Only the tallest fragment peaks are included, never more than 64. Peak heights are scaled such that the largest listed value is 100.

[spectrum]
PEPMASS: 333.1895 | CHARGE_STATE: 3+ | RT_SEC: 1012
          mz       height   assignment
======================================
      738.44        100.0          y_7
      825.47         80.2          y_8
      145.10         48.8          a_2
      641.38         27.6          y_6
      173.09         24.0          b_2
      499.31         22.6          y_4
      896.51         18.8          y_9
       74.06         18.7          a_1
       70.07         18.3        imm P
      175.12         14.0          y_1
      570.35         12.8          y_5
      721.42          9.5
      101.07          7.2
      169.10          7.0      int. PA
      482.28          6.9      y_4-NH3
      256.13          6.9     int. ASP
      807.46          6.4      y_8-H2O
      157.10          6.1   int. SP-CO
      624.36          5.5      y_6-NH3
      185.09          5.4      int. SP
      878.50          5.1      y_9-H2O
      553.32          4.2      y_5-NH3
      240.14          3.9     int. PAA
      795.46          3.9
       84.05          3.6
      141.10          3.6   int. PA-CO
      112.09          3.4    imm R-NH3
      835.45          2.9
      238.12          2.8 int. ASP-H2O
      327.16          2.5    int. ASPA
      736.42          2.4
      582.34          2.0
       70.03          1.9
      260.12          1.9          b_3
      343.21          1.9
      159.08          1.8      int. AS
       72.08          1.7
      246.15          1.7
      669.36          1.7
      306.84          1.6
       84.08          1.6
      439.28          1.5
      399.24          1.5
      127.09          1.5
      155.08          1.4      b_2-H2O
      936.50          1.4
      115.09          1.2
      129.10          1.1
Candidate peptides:
#1 TASPAAPARR 0.99
Modifications: none | Molecular formula: C41H72N16O13 | Calculated monoisotopic mass: 996.5465 Da | Error: +0.2 ppm | Bonds covered: 7 of 9 | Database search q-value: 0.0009 | Protein: Zinc finger protein 574 (ZNF574, Q6ZN55) | Precursor neutral mass: 996.547 Da | Order taken from the database: P7-R9

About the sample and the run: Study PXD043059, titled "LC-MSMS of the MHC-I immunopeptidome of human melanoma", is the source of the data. The specimen is from Homo sapiens. Sample conditions: extract: MHC class I immunoprecipitated peptides. A protease was not used on the sample before the peptides were measured. Instrument of acquisition: orbitrap.